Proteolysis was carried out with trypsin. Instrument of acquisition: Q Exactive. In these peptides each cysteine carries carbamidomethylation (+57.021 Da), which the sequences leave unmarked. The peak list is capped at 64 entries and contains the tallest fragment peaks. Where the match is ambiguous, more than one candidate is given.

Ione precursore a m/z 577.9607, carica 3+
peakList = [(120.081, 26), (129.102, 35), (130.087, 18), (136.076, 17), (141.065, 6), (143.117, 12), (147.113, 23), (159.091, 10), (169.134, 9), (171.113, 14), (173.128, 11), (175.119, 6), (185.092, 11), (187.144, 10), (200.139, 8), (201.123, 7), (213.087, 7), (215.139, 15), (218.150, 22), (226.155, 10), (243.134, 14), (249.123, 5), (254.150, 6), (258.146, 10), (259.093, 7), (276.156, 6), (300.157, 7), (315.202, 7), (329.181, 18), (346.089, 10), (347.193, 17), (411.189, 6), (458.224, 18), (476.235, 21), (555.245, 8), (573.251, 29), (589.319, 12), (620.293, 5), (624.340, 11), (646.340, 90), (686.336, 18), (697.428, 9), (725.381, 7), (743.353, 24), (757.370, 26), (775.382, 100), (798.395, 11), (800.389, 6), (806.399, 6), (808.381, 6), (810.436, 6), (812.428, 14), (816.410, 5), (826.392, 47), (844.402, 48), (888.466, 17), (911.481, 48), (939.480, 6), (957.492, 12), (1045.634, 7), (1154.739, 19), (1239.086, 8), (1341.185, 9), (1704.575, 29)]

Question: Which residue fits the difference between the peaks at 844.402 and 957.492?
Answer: The step is 113.090; leucine or isoleucine (L/I) has residue mass 113.084 and matches it.

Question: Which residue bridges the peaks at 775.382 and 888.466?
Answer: The peaks are 113.084 apart, matching leucine or isoleucine (L/I) with residue mass 113.084.

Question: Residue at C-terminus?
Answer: Lysine (K).

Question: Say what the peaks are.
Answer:
147.113: y1+
218.150: y2+
347.193: y3+
476.235: y4+
589.319: y5+
646.340: y6+
775.382: y7+
888.466: y8+
458.224: b4+
573.251: b5+
686.336: b6+
743.353: b7+
844.402: b8+
957.492: b9+
129.102: y1-H2O+
130.087: y1-NH3+
200.139: y2-H2O+
201.123: y2-NH3+
329.181: y3-H2O+
757.370: y7-H2O+
555.245: b5-H2O+
826.392: b8-H2O+
939.480: b9-H2O+
315.202: a3+
816.410: a8+
143.117: int. LG-CO
171.113: int. LG
187.144: int. TI-CO
215.139: int. TI
243.134: int. IE
259.093: int. EE
300.157: int. IEG
346.089: int. DDD

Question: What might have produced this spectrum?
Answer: KVDDDLGTIEGLEEAK
ID confidence: 0.99

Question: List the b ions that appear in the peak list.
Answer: b4, b5, b6, b7, b8 and b9.

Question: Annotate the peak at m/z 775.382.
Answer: m/z 775.382 is labelled y7+, which refers to the last 7 residues (EGLEEAK), charge 1+.